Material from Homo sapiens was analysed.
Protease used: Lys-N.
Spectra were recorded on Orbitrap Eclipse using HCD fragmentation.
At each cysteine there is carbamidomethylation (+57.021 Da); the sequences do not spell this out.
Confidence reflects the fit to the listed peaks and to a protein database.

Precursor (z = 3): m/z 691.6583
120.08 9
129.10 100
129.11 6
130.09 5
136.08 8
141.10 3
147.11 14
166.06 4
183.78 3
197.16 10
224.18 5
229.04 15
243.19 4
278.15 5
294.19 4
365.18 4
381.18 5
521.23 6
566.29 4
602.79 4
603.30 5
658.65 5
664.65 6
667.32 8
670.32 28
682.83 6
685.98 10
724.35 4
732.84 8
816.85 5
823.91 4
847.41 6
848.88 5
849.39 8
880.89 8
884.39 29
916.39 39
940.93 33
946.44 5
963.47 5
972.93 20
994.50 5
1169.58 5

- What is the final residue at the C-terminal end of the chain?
  Lysine, written K.

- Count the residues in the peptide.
  It has 17 residues.

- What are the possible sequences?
  KLAEQAERYDEM(ox)VESMK
Conf.: fairly high, 85%
Other possibilities: KLAEQAERYDEMVESM(ox)K (very low, 10%)
These differ only in where the modification sits.

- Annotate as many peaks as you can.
  - 147.11: y(1)
- 278.15: y(2)
- 365.18: y(3)
- 880.89: y(14)++
- 916.39: y(15)++
- 972.93: y(16)++
- 602.79: b(10)++
- 667.32: b(11)++
- 129.10: y(1)-H2O
- 130.09: y(1)-NH3
- 848.88: y(14)-CH4SO++
- 884.39: y(15)-CH4SO++
- 940.93: y(16)-CH4SO++
- 224.18: b(2)-H2O
- 670.32: p-CH4SO+++
- 685.98: p-NH3+++
- 129.11: imm. R
- 136.08: imm. Y
- 603.30: b(10)++ M+1

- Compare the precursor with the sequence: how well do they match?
  Theoretical m/z = 691.6591, thus error = -1.1 ppm.